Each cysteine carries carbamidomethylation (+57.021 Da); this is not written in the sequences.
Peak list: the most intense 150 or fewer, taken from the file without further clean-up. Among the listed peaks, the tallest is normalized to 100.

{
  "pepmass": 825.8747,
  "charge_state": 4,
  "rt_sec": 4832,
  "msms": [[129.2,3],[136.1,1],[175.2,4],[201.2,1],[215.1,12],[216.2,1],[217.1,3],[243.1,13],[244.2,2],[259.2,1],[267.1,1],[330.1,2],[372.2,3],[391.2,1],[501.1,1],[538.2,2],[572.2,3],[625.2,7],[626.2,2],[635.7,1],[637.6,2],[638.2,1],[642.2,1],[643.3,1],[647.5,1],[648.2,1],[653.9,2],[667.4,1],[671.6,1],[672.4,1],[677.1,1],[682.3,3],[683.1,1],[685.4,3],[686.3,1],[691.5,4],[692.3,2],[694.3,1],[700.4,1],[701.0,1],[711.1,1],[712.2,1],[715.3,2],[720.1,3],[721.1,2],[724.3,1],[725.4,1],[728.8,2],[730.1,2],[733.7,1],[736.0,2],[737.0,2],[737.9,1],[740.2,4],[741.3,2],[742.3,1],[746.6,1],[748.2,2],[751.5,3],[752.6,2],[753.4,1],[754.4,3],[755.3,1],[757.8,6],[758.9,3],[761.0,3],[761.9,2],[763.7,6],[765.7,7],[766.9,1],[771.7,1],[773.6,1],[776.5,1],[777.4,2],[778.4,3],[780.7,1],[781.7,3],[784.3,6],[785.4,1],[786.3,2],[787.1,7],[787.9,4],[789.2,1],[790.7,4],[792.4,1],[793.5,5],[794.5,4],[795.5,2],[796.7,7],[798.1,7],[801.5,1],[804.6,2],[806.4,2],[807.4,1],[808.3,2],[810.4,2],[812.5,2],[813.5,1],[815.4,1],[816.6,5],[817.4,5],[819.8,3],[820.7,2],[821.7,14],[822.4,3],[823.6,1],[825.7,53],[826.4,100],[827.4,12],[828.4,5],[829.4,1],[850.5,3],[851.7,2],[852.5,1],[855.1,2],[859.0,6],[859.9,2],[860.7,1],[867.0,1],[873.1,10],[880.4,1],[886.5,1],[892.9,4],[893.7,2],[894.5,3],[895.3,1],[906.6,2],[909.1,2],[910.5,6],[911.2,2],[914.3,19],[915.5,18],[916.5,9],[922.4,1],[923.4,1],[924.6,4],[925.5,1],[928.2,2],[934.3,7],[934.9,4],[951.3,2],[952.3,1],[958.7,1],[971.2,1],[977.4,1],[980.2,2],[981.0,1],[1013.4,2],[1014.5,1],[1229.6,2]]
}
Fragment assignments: 136.1 immonium Y, 175.2 y1, 215.1 a2, 243.1 b2, 372.2 b3, 391.2 y3, 501.1 b4, 538.2 y4, 572.2 b5, 625.2 y5, 626.2 y5 iso1, 667.4 b6-18, 685.4 b6, 686.3 b6 iso1, 736.0 y13(2+), 740.2 y6, 741.3 y6 iso1, 757.8 b12(2+), 763.7 b19(3+), 793.5 y14(2+), 796.7 b20(3+), 810.4 y7-17, 821.7 p-18(4+), 822.4 b7, 850.5 y15(2+), 873.1 y22(3+), 914.3 y8, 934.3 y24(3+), 980.2 b16(2+), 1013.4 y9, 1014.5 y9 iso1, 1229.6 y11
Top candidate: LEEEALHEYREDSNDKISEVSSDSFTDR
Certainty: confident
Mods: none; Elemental formula: C137H210N38O57; Calculated mass: 3299.4702 Da; Error: -0.2 ppm; Explained intensity: 26%; Backbone bonds with an ion: 19 of 27; Observed mass: 3299.470 Da; Residues the ladder does not order: L1-E2, E8-D12, S18-E19, T26-D27

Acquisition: The protein sample was treated with trypsin for digestion. Method used for fragmentation: HCD. Low-resolution MS/MS; allow 0.5 m/z on fragment masses.